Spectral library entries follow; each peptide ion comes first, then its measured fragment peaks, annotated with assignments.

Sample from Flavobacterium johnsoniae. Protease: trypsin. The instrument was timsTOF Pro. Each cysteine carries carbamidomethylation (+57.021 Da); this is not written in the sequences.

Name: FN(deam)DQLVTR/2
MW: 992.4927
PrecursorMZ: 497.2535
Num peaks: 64
255.062 23
276.168 27 y2
277.169 30
295.105 29
314.103 30
347.135 24
357.176 29 int(DQL)
357.227 26 y3-H2O
360.139 40
362.065 25
368.174 32
368.663 28
375.235 190 y3
378.129 79 b3
381.183 75
382.088 30
410.168 27
424.185 32
426.719 29
431.176 31
432.183 32
442.205 24
442.803 71
443.156 34
444.212 45
453.235 32
455.180 38
460.176 31
479.710 29
487.720 115
488.317 134 y4
506.192 28 b4
522.210 23
540.361 24
545.781 26
555.159 24
571.265 25
572.276 25
577.270 40
599.352 122 y5-NH3
601.268 44 b5-H2O
602.251 27 b5-NH3
616.375 509 y5
617.391 49
619.274 24 b5
620.267 23
623.270 52
636.338 30
668.298 36
691.282 25
731.404 165 y6
761.356 79
787.416 31
818.329 29
828.422 143 y7-H2O
830.412 89
846.430 999 y7
846.627 25
861.347 24
863.348 117
974.441 164
975.420 89
992.446 432
993.503 277 precursor
Probability correct: 99%